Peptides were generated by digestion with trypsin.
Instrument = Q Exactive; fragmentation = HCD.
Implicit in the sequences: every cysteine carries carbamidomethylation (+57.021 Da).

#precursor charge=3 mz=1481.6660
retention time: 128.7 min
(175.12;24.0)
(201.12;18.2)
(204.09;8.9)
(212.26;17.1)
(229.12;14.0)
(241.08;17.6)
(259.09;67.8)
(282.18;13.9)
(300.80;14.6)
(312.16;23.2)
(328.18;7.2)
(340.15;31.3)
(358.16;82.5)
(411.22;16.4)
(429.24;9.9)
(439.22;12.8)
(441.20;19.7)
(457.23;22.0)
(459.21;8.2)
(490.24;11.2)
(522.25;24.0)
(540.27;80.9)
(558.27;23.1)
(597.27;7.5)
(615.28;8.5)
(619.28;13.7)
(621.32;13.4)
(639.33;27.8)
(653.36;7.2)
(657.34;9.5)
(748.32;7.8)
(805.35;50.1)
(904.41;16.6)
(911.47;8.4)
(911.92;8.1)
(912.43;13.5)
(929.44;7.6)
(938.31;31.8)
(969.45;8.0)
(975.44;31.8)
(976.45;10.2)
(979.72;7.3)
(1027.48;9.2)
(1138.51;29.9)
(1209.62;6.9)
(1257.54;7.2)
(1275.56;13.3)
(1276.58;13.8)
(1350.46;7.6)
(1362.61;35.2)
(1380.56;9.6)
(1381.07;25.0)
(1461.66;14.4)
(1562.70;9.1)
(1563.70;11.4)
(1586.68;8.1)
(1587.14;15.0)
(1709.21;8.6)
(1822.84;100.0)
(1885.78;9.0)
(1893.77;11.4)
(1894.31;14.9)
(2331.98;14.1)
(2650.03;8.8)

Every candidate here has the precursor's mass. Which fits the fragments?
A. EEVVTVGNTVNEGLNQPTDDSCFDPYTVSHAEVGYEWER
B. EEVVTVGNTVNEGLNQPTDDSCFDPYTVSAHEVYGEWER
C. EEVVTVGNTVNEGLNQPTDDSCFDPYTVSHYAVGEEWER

Final answer: C, EEVVTVGNTVNEGLNQPTDDSCFDPYTVSHYAVGEEWER. Series b and y, matched ions: 20 for A, 19 for B and 24 for C.

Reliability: 99%
Fragment matches: 175.12 -> y1 | 490.24 -> y3 | 619.28 -> y4 | 748.32 -> y5 | 805.35 -> y6 | 904.41 -> y7 | 975.44 -> y8 | 1138.51 -> y9 | 1275.56 -> y10 | 1362.61 -> y11 | 1461.66 -> y12 | 1562.70 -> y13 | 1822.84 -> y15 | 911.92 -> y15²⁺ | 969.45 -> y16²⁺ | 2331.98 -> y19 | 1380.56 -> y23²⁺ | 1586.68 -> y27²⁺ | 259.09 -> b2 | 358.16 -> b3 | 457.23 -> b4 | 558.27 -> b5 | 657.34 -> b6 | 929.44 -> b9 | 241.08 -> b2-H2O | 340.15 -> b3-H2O | 439.22 -> b4-H2O | 540.27 -> b5-H2O | 639.33 -> b6-H2O | 912.43 -> b9-NH3 | 201.12 -> VT internal | 229.12 -> EV internal | 328.18 -> EVV internal | 1381.07 -> y23²⁺+i | 1563.70 -> y13+i